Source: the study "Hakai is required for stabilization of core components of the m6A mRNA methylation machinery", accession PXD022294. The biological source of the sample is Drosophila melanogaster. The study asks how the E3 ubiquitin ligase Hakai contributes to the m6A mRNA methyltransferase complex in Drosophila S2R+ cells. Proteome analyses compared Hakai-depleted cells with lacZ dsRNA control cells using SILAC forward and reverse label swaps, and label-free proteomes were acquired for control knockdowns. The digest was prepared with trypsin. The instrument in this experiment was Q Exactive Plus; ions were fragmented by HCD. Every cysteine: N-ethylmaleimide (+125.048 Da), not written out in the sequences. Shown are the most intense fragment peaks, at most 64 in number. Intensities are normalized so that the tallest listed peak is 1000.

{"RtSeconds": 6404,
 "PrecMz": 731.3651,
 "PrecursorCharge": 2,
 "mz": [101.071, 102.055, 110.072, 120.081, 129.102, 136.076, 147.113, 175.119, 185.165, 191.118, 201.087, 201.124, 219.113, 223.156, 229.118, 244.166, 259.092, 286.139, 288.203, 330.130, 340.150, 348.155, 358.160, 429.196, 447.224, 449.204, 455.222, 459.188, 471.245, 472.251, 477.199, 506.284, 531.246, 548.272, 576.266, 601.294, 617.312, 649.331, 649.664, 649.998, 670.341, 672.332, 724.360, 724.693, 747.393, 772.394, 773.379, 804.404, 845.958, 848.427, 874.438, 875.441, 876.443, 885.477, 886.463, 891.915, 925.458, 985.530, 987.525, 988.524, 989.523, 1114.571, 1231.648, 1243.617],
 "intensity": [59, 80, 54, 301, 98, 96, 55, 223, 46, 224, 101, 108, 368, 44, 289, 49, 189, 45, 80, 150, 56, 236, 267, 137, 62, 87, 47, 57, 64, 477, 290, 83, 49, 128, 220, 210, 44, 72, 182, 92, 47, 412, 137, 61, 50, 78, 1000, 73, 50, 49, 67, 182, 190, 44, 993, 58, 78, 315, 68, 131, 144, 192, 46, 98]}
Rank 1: FAEEVITAEPAQ[+0.9840]R
Match confidence: 0.95
Theoretical neutral mass: 1460.7147 Da
Matched intensity: 73%
Precursor neutral mass: 1460.716 Da
Stretches of unproven order: F1-A2, P10-Q12
Peak identities:
imm. E	102.06
imm. F	120.08
y1	175.12
a2	191.12
internal AE	201.09
internal EV-CO	201.12
b2	219.11
internal EV	229.12
internal EE	259.09
internal AEE	330.13
internal EEV-H2O	340.15
b3	348.16
internal EEV	358.16
internal AEEV	429.20
a4	449.20
y4-NH3	455.22
b4-H2O	459.19
internal EEVI	471.25
y4	472.25
b4	477.20
a5	548.27
b5	576.27
y5	601.29
y6	672.33
b7-H2O	772.39
y7	773.38
y8	886.46
y9	985.53
y10	1114.57
y11	1243.62